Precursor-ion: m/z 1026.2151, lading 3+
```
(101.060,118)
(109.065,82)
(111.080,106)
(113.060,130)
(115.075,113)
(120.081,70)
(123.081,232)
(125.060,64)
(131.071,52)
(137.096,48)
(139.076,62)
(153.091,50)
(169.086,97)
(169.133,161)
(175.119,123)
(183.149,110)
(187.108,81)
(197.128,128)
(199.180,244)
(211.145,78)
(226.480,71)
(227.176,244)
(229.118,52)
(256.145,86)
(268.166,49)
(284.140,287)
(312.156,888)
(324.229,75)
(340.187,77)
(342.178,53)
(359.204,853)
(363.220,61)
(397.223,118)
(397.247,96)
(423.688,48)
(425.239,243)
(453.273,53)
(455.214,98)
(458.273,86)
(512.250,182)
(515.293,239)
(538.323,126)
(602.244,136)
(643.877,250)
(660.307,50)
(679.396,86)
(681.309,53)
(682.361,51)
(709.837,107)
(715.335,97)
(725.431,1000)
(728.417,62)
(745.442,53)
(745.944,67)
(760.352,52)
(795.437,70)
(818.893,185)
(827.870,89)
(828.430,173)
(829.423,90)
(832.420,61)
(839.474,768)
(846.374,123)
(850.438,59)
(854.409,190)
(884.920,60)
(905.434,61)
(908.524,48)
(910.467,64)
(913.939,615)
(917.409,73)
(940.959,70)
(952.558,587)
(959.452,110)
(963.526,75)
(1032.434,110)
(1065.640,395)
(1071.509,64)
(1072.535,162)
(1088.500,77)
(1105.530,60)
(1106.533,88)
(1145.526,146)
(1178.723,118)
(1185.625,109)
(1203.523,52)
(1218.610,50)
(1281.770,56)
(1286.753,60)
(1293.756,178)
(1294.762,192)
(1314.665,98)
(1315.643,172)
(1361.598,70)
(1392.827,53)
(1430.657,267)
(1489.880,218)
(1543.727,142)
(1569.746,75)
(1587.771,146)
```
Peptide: ILPIEDM(ox)PFLEDGTPVDIILNPLGVPSR (prob. 99%)
Mods: oxidation on M7
Monoisotopic mass: 3075.6202 Da
Matched intensity: 55%
Bond coverage: 17 of 27
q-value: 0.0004
Protein: DNA-directed RNA polymerase subunit beta (rpoB, A0A2A2UBE1)
Species: Streptomyces albidoflavus
Fragment matches: 175.119 = y1+ +R; 359.204 = y3+ +PS; 458.273 = y4+ +V; 515.293 = y5+ +G; 725.431 = y7+ +PL; 363.220 = y7++; 839.474 = y8+ +N; 952.558 = y9+ +L; 1065.640 = y10+ +I; 1178.723 = y11+ +I; 1293.756 = y12+ +D; 1392.827 = y13+ +V; 1489.880 = y14+ +P; 745.442 = y14++; 227.176 = b2+ +IL; 324.229 = b3+ +P; 1072.535 = b9+; 1185.625 = b10+ +L; 1314.665 = b11+ +E; 1587.771 = b14+ +DGT; 342.178 = y3-NH3+; 1569.746 = b14-H2O+; 199.180 = a2+; 169.133 = int PV-CO; 183.149 = int LP-CO; 197.128 = int PV; 211.145 = int LP; 229.118 = int DI; 268.166 = int PLG; 312.156 = int PVD; 340.187 = int PIE; 425.239 = int PVDI; 453.273 = int LPIE; 455.214 = int PIED; 538.323 = int PVDII; 120.081 = imm(F); 745.944 = y14++ isotope; 1294.762 = y12+ isotope

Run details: Proteolytic enzyme: trypsin. Fragmentation: HCD; instrument: Orbitrap Exploris 480.